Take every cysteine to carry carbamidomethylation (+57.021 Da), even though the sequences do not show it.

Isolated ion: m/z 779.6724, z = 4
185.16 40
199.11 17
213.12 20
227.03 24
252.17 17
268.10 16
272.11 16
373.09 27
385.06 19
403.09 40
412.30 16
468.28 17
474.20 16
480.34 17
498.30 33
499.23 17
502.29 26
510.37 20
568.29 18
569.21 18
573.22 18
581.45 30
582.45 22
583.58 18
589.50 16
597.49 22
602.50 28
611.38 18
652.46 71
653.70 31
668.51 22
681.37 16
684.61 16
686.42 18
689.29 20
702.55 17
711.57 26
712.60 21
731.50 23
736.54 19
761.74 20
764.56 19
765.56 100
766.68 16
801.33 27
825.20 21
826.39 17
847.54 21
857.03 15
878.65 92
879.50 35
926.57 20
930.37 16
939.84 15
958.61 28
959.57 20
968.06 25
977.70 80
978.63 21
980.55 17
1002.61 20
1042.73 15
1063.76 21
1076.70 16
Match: VLCELADLQDK[+8.0142]EVGDGTTSVVIIAAELLK[+8.0142] [very high]
Error: -3.2 ppm
Explained intensity: 42%
Bond coverage: 12 of 28
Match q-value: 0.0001
Protein: T-complex protein 1 subunit alpha (TCP1, P17987)
Residues: 74-102
Protein's organism: Homo sapiens
Precursor neutral mass: 3114.660 Da
Order not shown by the fragments: V1-L2, C3-E4, L5-A6, L8-T17, T18-S19, E26-K29
Annotation:
185.16 40 a2
199.11 17 ?
213.12 20 b2
227.03 24 ?
252.17 17 ?
268.10 16 ?
272.11 16 ?
373.09 27 ?
385.06 19 ?
403.09 40 ?
412.30 16 ?
468.28 17 ?
474.20 16 ?
480.34 17 ?
498.30 33 ?
499.23 17 ?
502.29 26 b4
510.37 20 y4
568.29 18 ?
569.21 18 ?
573.22 18 ?
581.45 30 y5
582.45 22 ?
583.58 18 ?
589.50 16 ?
597.49 22 ?
602.50 28 ?
611.38 18 ?
652.46 71 y6
653.70 31 ?
668.51 22 ?
681.37 16 ?
684.61 16 ?
686.42 18 b6
689.29 20 ?
702.55 17 ?
711.57 26 ?
712.60 21 ?
731.50 23 ?
736.54 19 ?
761.74 20 ?
764.56 19 ?
765.56 100 y7
766.68 16 y7 iso1
801.33 27 b7
825.20 21 ?
826.39 17 ?
847.54 21 y17^2 or b15^2
857.03 15 ?
878.65 92 y8
879.50 35 y8 iso1
926.57 20 b17^2
930.37 16 ?
939.84 15 ?
958.61 28 ?
959.57 20 ?
968.06 25 b18-H2O^2
977.70 80 y9
978.63 21 y9 iso1
980.55 17 ?
1002.61 20 ?
1042.73 15 ?
1063.76 21 ?
1076.70 16 y10

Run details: The sample was taken from Homo sapiens. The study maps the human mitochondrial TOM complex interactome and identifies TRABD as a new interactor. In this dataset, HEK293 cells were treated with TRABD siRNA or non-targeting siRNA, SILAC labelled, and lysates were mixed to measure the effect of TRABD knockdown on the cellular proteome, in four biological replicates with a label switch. Recorded for this sample: strain: HEK293 Flp-In T-REx; material: whole cell lysate; medium: SILAC DMEM high glucose with 10% dialyzed FBS; time: 72 h after siRNA transfection; silac mix: TRABD siRNA versus non-targeting siRNA. The peptides result from digestion with trypsin. Instrument: Orbitrap Ascend (fragmentation by HCD). Fragment masses are of low resolution, good to about 0.5 m/z.